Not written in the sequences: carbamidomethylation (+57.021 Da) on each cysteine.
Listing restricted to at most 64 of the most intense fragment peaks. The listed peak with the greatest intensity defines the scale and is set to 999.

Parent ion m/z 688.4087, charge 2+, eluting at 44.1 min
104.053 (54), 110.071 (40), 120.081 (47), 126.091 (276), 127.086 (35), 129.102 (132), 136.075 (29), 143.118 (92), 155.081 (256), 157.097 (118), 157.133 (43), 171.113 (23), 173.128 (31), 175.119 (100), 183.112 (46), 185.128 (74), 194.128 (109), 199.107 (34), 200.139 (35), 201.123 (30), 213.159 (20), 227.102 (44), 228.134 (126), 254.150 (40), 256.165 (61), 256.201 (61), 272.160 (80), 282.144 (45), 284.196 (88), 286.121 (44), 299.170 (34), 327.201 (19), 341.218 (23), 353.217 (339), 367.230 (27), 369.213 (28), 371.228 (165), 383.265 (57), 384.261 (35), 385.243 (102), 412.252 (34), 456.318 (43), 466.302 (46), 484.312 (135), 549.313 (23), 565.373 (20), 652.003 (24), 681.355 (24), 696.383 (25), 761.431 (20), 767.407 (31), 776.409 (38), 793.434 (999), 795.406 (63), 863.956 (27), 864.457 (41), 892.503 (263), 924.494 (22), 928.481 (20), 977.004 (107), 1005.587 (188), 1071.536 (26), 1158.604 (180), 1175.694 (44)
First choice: VTK(ac)LVPFGAFVR, 99%
Mods: acetylation on K3
Formula: C67H106N16O15
Error: +0.4 ppm
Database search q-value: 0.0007
Protein: Small ribosomal subunit protein bS1 (rpsA, Q9S2K5)
Observed mass: 1374.803 Da
Order not fixed by the main ion series: V1-T2, G8-V11
Peak annotations:
y7	793.434
b3-H2O	353.217
immonium K(ac)-NH3	126.091
y8	892.503
y9	1005.587
b3	371.228
b4	484.312
int(TK(ac)L)	385.243
y1	175.119
immonium K(ac)	143.118
int(K(ac)L)	284.196
int(TK(ac))	272.160
int(K(ac)L-CO)	256.201
int(K(ac)LV)	383.265
immonium F	120.081
b2-H2O	183.112
b4-H2O	466.302
y10	1175.694
a4	456.318
int(TK(ac)-H2O)	254.150
y7-NH3	776.409
a2	173.128
b2	201.123
int(TK(ac)L-H2O)	367.230
y6	696.383
y5	549.313
int(LV)	213.159
b5-H2O	565.373

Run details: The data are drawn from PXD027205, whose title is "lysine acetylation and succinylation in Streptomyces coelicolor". The biological material was derived from Streptomyces coelicolor. Conditions of this sample: strain: M145; material: mycelium cells; medium: TSB with 50 mM glucose; time: log phase, 2 days. Proteolytic enzyme: trypsin. The mass spectrometer used was Q Exactive HF-X, with HCD as the fragmentation method.